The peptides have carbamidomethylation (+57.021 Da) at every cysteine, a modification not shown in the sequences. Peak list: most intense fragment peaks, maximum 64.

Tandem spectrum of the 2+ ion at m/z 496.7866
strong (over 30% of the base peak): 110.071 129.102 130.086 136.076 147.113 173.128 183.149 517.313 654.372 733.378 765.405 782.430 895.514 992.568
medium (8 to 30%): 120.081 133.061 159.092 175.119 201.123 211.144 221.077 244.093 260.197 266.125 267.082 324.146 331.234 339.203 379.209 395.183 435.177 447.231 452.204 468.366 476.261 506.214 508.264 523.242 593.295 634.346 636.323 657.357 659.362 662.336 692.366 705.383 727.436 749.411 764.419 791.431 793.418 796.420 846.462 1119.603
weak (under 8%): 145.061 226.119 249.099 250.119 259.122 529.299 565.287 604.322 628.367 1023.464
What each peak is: 147.11: y1 +K; 260.20: y2 +L; 331.23: y3 +A; 517.31: y4 +W; 654.37: y5 +H; 782.43: y6 +Q; 895.51: y7 +L; 211.14: b2 +PL; 339.20: b3 +Q; 476.26: b4 +H; 662.34: b5 +W; 733.38: b6 +A; 846.46: b7 +L; 129.10: y1-H2O; 130.09: y1-NH3; 765.41: y6-NH3; 183.15: a2; 634.35: a5; 705.38: a6; 992.57: precursor; 266.13: int(QH); 324.15: int(HW); 379.21: int(LQH); 395.18: int(HWA); 452.20: int(QHW); 508.26: int(HWAL); 523.24: int(QHWA); 565.29: int(LQHW); 110.07: imm(H); 159.09: imm(W)
Interpretation: PLQHWALK (confidence 99%)
Monoisotopic mass: 991.5603 Da
Bonds covered: 7 of 7
Stretches of unproven order: none

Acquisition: Cleavage enzyme: trypsin. Instrument = Orbitrap Exploris 480.